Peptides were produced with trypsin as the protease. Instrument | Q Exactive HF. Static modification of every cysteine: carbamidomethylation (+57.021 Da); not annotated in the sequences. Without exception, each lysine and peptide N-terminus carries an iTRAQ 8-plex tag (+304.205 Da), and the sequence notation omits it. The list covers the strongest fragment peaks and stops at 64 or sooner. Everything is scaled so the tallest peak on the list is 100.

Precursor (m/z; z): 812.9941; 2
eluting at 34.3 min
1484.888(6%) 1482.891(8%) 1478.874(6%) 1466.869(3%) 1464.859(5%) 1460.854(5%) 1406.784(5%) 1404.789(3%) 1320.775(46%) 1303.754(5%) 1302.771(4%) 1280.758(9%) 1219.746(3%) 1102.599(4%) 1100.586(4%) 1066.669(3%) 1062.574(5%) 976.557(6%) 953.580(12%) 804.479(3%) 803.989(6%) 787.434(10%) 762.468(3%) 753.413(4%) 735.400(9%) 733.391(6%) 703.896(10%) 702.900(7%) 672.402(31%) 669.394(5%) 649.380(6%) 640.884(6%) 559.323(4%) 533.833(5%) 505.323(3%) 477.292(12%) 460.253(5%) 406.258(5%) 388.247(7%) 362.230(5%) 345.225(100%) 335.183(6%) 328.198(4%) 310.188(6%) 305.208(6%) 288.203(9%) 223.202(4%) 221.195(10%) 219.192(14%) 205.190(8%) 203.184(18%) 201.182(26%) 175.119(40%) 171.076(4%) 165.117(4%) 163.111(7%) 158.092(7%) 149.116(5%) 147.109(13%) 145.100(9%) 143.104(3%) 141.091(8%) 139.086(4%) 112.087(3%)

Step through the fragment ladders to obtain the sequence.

The 2+ precursor ion, m/z 812.9941, has neutral mass 1623.974 Da.

The y series goes from the C-terminus, and its starting value is water plus a proton (19.018):
y1 175.119: +156.101 = R
y2 288.203: +113.084 = L/I
y3 345.225: +57.022 = G
y4 460.253: +115.028 = maybe D
y5 559.323: +99.070 = V
y6 672.402: +113.079 = L/I
y7 787.434: +115.032 = D
y8 1219.746: +432.312 = K(+304.21)
Mass difference, last y ion to MH+: 405.23 = T with the terminal +304.21

b ladder, read from the N-terminal end, beginning with a proton (1.007):
b1 406.258: +405.251 = T with the terminal +304.21
b3 953.580: +547.322 = possibly D + K(+304.21) (order not shown)
b4 1066.669: +113.089 = L/I
b6 1280.758: +214.089 = possibly D + V (order not shown)
From the final b ion to the whole peptide (MH+ minus water): 326.21 = a gap, left open

So far the sequence reads TKDLV[115.028]GLR, with masses in place of the unread parts. Read L as L or I.

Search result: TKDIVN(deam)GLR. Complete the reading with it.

- N(deam): calculated 115.027, observed 115.028
Whole peptide: calculated 1623.977 Da, measured 1623.974.

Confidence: 0.99
Marked peaks: y3+ at 345.225, b7-NH3+ at 1320.775, y1+ at 175.119, y6+ at 672.402, b3+ at 953.580, y7+ at 787.434, b6+ at 1280.758, y2+ at 288.203, y1-NH3+ at 158.092, prec-H2O++ at 803.989, b6++ at 640.884, b7++ at 669.394, y4+ at 460.253, b1+ at 406.258, b4++ at 533.833, y5+ at 559.323, y3-NH3+ at 328.198, prec-NH3++ at 804.479, y8+ at 1219.746, Imm-R-NH3 at 112.087, b4+ at 1066.669